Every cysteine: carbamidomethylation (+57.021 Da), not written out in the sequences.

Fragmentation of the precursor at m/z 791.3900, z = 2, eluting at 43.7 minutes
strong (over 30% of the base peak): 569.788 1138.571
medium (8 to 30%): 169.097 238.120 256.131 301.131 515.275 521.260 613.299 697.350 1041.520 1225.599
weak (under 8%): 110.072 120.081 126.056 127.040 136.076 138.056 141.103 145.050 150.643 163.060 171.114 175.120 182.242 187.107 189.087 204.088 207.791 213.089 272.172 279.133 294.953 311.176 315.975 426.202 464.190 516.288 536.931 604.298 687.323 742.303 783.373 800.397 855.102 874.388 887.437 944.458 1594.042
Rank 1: TSPASPPGSIGDGWPR
Est. probability: 99%
PTMs: none
Molecular formula: C69H104N20O23
Precursor error: +4.5 ppm
Intensity explained: 78%
Bond coverage: 11 of 15
Order not fixed by the main ion series: T1-S2, P3-A4, G11-D12, G13-W14
Peak labels: 175.120 [y1] | 272.172 [y2] | 515.275 [y4] | 687.323 [y6] | 800.397 [y7] | 887.437 [y8] | 944.458 [y9] | 1041.520 [y10] | 521.260 [y10++] | 1138.571 [y11] | 569.788 [y11++] | 1225.599 [y12] | 613.299 [y12++] | 697.350 [y14++] | 189.087 [b2] | 783.373 [y7-NH3] | 604.298 [y12-H2O++] | 426.202 [b5-H2O] | 141.103 [int(PA-CO)] | 169.097 [int(PA)] | 171.114 [int(IG)] | 238.120 [int(SPA-H2O)] | 256.131 [int(SPA)]

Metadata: Source organism: Homo sapiens. Fragmentation mode: HCD.